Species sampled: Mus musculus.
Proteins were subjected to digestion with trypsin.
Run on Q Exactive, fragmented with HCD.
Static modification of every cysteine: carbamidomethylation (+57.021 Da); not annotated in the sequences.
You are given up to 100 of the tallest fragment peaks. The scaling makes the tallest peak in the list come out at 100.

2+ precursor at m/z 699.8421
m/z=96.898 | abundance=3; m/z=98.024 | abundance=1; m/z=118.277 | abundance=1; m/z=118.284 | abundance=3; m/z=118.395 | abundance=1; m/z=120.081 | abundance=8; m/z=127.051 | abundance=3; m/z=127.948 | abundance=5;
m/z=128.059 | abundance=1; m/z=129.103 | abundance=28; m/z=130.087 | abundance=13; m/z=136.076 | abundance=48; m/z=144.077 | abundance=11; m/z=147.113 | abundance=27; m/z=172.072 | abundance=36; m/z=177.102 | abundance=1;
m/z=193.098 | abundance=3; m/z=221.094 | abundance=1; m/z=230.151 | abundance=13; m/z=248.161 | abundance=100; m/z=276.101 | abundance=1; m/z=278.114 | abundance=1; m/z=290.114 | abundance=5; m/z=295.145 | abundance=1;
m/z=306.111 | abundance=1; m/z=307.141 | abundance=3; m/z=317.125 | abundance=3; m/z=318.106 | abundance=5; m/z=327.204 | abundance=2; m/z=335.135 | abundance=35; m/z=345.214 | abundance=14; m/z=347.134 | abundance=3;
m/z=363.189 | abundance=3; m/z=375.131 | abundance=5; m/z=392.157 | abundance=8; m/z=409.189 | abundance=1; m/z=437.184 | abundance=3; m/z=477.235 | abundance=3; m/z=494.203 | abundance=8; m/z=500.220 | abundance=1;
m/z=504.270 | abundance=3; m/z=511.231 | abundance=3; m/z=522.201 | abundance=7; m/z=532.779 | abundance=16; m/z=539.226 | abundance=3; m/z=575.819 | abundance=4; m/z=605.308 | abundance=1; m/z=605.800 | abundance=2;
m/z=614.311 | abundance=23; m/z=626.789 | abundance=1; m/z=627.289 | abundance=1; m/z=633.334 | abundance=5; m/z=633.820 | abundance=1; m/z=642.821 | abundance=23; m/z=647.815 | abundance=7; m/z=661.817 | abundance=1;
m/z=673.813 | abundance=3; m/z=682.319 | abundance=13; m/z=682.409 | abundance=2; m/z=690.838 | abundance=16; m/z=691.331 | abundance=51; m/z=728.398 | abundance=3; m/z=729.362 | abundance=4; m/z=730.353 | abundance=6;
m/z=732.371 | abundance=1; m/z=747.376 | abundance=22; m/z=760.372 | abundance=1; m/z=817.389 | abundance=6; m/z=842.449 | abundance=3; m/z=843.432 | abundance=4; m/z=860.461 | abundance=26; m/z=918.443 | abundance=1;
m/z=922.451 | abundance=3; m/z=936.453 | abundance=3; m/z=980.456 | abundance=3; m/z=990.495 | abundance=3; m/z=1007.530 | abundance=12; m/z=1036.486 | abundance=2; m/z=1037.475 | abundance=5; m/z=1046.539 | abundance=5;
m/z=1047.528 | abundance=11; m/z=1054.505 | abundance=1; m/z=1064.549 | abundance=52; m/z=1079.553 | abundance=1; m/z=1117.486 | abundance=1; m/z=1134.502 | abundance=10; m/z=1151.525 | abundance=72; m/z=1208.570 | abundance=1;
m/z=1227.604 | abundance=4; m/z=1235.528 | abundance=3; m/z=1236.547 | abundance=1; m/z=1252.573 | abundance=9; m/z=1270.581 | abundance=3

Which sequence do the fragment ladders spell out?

Precursor at m/z 699.8421 and 2+, hence neutral mass 1397.670 Da.

y series, reading in from the C-terminus, initial value water plus a proton (19.018):
y1 147.113: +128.095 = K
y2 248.161: +101.048 = T
y3 363.189: +115.028 = D
y4 477.235: +114.046 = N
y5 633.334: +156.099 = R
y6 747.376: +114.042 = N
y7 860.461: +113.085 = L/I
y8 1007.530: +147.069 = F
y9 1064.549: +57.019 = G
y10 1227.604: +163.055 = Y
End of the y ladder to MH+: 171.07 = a gap, perhaps G + N

b ions read from the N-terminal end; the starting point is a proton (1.007):
b2 172.072: +171.065 = a gap, perhaps G + N
b3 335.135: +163.063 = Y
b4 392.157: +57.022 = G
b5 539.226: +147.069 = F
b? 922.451: +383.225 = residues not identified by this step
b? 1151.525: +229.074 = a gap, perhaps D + N
b? 1252.573: +101.048 = T
Last b ion to MH+ minus water: 128.09 = K

Result: [171.065 Da]YGFLNRNDTK, incomplete where a mass is shown. Read L as L or I.

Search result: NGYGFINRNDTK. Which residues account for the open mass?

171.065: NG, 171.064 by calculation
Its calculated mass is 1397.669 Da, and the precursor gives 1397.670.

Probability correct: 0.99
Peak identities:
y2 248.161
b10 1151.525
y9 1064.549
precursor-NH3++ 691.331
imm. Y 136.076
b2 172.072
b3 335.135
y1-H2O 129.103
y1 147.113
y7 860.461
y11++ 642.821
y10++ 614.311
y6 747.376
precursor-H2O++ 690.838
y9++ 532.779
y1-NH3 130.087
y2-H2O 230.151
y8 1007.530
a2 144.077
y9-NH3 1047.528
b10-NH3 1134.502
b11 1252.573
imm. F 120.081
b4 392.157
b5-NH3 522.201
y6-NH3 730.353
b4-NH3 375.131
y5 633.334
y9-H2O 1046.539
b3-NH3 318.106
y7-NH3 843.432
y10 1227.604
y6-H2O 729.362
b3-H2O 317.125
y3 363.189
y7-H2O 842.449
y4 477.235
y8-NH3 990.495
internal GY-CO 193.098
b8 922.451
y8++ 504.270
a3 307.141
a5 511.231
b5 539.226
y10-NH3++ 605.800
b11++ isotope 627.289
internal GY 221.094
b11++ 626.789
internal NRND 500.220
y11-H2O++ 633.820
internal GYG 278.114
y10-H2O++ 605.308